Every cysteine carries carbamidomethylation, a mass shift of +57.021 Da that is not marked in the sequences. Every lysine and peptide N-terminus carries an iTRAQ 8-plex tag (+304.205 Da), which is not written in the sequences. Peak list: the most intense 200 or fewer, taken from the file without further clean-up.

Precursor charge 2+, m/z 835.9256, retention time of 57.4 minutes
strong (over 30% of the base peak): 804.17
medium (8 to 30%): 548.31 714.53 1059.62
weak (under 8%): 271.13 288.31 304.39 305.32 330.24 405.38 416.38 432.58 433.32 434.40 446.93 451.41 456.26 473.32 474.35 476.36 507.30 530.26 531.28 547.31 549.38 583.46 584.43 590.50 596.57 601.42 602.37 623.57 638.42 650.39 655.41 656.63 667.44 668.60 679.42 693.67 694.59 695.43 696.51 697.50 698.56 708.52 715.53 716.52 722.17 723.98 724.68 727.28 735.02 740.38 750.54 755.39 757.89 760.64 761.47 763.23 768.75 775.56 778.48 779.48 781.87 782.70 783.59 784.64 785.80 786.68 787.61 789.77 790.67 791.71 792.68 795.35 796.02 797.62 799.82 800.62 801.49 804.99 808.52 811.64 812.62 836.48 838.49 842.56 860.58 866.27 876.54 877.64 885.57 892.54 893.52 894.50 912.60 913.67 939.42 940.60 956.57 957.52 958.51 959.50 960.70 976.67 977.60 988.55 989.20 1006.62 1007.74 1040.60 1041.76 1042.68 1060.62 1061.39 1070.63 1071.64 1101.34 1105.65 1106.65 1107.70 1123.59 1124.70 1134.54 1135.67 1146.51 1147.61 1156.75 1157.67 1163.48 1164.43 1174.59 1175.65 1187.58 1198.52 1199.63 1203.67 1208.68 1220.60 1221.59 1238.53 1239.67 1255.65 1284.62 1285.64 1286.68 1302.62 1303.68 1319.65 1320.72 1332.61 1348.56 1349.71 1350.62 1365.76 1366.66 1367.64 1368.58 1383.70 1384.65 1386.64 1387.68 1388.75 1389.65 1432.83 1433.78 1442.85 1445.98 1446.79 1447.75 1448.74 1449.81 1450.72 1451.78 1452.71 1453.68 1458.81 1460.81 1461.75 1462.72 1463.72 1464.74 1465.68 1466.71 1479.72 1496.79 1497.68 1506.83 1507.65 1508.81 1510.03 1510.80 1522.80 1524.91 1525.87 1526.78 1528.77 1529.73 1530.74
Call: QDFM(ox)DLQGQLR
Estimated confidence: 99%
Other candidates: none close
Elemental formula: C64[13C]7H115N20[15N]O23S | Mass error: -2.0 ppm | Share of listed intensity explained: 22% | Residues whose order the peaks leave open: M4-D5, L6-R11
Peak annotations:
- 433.32: b1
- 434.40: b1 13C
- 548.31: b2
- 549.38: b2 13C
- 695.43: b3
- 696.51: b3 13C
- 714.53: y6
- 715.53: y6 13C
- 957.52: b5
- 1123.59: y9
- 1124.70: y9 13C
- 1366.66: b9-NH3
- 1367.64: b9-NH3 13C

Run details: Sample source (organism): Rattus rattus. Experimental condition: material: INS-1E insulinoma cells; strain: INS-1E. Proteolysis was carried out with trypsin. Mass spectrometer: LTQ Orbitrap Velos. Fragmentation method: CID. Fragment masses are of low resolution, good to about 0.5 m/z.